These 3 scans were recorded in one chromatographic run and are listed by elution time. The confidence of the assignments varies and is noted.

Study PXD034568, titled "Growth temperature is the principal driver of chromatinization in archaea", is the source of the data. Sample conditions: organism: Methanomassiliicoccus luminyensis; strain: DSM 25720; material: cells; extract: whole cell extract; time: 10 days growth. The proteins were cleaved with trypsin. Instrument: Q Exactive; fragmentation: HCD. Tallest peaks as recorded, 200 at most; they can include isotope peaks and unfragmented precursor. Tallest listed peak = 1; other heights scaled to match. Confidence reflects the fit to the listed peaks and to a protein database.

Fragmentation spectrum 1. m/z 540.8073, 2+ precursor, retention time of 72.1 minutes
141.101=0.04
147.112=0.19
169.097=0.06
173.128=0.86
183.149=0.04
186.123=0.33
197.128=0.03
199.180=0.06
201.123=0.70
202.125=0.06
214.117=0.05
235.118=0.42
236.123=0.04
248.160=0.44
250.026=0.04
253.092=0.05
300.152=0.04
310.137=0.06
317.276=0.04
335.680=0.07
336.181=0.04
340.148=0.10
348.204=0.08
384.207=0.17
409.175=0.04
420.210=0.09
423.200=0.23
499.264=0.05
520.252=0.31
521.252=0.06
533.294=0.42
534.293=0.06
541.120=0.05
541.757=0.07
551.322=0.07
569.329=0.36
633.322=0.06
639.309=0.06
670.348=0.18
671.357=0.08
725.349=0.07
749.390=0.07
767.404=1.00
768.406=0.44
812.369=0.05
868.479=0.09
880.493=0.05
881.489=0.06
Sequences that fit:
  SLLPHLGDTK: 95%
PTMs: none | Formula: C48H81N13O15 | Monoisotopic mass: 1079.5975 Da | Matched intensity: 76% | Bonds covered: 7 of 9 | Stretches of unproven order: S1-L2, G7-D8
Peak identities: 147.112: y1; 248.160: y2; 420.210: y4; 533.294: y5; 670.348: y6; 335.680: y6++; 767.404: y7; 384.207: y7++; 880.493: y8; 201.123: b2; 749.390: y7-H2O; 173.128: a2; 235.118: int PH; 348.204: int LPH; 423.200: int HLGD; 520.252: int PHLGD; 202.125: b2 13C; 236.123: int PH 13C; 336.181: y6++ 13C; 521.252: int PHLGD 13C; 534.293: y5 13C; 671.357: y6 13C; 768.406: y7 13C

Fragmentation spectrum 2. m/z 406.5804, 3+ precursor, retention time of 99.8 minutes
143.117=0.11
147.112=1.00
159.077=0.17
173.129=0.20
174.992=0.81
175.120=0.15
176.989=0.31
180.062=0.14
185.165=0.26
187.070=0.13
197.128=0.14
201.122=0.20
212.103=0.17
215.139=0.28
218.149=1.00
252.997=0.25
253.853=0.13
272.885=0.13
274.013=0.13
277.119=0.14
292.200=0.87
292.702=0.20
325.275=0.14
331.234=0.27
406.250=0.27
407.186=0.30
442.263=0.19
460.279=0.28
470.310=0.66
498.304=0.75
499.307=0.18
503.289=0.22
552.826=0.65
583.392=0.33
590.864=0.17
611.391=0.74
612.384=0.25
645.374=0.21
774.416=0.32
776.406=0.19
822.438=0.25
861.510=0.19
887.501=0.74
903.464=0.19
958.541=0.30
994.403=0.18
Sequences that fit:
  LVRELFELAK: 99%
PTMs: none | Formula: C57H96N14O15 | Monoisotopic mass: 1216.7180 Da | Matched intensity: 51% | Bonds covered: 8 of 9 | Stretches of unproven order: R3-E4
Peak identities: 147.112: y1; 218.149: y2; 331.234: y3; 460.279: y4; 503.289: y8++; 552.826: y9++; 498.304: b4; 611.391: b5; 887.501: b7; 201.122: y2-NH3; 442.263: y4-H2O; 185.165: a2; 470.310: a4; 583.392: a5; 277.119: int FE; 499.307: b4 13C

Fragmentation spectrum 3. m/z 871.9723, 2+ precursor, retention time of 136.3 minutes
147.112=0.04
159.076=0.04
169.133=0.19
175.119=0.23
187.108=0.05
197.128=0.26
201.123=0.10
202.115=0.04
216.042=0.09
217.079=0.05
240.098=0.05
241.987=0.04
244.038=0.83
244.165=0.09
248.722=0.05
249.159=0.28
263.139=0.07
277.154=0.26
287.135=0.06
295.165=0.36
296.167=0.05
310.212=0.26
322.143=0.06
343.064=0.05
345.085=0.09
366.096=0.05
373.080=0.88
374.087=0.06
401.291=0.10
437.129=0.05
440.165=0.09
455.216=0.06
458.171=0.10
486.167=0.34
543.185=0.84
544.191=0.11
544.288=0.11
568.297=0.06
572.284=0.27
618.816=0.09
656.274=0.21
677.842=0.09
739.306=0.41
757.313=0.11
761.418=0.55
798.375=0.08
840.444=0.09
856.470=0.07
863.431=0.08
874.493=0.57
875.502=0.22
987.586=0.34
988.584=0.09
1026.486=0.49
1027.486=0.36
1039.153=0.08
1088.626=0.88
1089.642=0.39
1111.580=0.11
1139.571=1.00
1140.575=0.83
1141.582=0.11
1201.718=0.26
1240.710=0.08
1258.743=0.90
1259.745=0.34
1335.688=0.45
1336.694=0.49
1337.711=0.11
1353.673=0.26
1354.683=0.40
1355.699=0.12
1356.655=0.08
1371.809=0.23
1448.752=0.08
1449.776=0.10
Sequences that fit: unknown